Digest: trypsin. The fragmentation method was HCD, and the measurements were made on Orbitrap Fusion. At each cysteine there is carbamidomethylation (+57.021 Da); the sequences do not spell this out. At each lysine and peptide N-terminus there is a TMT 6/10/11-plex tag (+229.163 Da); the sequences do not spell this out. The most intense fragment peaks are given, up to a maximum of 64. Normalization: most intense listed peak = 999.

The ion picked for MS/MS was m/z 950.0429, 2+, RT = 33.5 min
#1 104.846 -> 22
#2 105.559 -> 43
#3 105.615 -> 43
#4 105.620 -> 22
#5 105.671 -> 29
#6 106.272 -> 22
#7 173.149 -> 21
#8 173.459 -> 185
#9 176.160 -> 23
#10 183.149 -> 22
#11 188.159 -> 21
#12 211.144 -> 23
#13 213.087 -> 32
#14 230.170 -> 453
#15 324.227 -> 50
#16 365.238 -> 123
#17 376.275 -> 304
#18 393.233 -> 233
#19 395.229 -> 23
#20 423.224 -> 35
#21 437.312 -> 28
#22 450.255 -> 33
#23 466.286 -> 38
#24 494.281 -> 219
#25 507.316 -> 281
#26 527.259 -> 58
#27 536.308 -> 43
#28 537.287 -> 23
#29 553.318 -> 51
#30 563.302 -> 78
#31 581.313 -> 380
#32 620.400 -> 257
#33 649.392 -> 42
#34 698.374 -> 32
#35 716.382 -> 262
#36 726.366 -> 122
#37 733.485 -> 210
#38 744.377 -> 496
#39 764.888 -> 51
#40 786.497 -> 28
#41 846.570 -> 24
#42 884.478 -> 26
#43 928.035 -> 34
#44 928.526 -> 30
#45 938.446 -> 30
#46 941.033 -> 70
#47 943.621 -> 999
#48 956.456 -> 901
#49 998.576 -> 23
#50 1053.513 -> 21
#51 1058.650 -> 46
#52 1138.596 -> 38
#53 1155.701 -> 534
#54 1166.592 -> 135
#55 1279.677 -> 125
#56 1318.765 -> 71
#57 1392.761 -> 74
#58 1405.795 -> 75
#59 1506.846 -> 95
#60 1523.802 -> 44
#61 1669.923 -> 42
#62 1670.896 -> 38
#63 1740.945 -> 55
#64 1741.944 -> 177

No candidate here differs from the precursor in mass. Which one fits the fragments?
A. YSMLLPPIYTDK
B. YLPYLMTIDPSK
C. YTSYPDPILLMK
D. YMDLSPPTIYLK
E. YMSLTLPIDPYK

Answer: C

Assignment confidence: very high, 99%
Annotated peaks: {"183.149": "int(PI-CO)", "211.144": "int(PI)", "213.087": "int(PD)", "230.170": "tag ion", "324.227": "int(PIL)", "365.238": "a1", "376.275": "y1", "393.233": "b1", "423.224": "int(PDPI)", "437.312": "int(PILL)", "466.286": "a2", "494.281": "b2", "507.316": "y2", "536.308": "int(PDPIL)", "553.318": "a3", "563.302": "b3-H2O", "581.313": "b3", "620.400": "y3", "649.392": "int(PDPILL)", "716.382": "a4", "726.366": "b4-H2O", "733.485": "y4", "744.377": "b4", "846.570": "y5", "938.446": "b6-H2O", "941.033": "prec-H2O²⁺", "943.621": "y6", "956.456": "b6", "1053.513": "b7", "1058.650": "y7", "1138.596": "a8", "1155.701": "y8", "1166.592": "b8", "1279.677": "b9", "1318.765": "y9", "1392.761": "b10", "1405.795": "y10", "1506.846": "y11", "1523.802": "b11"}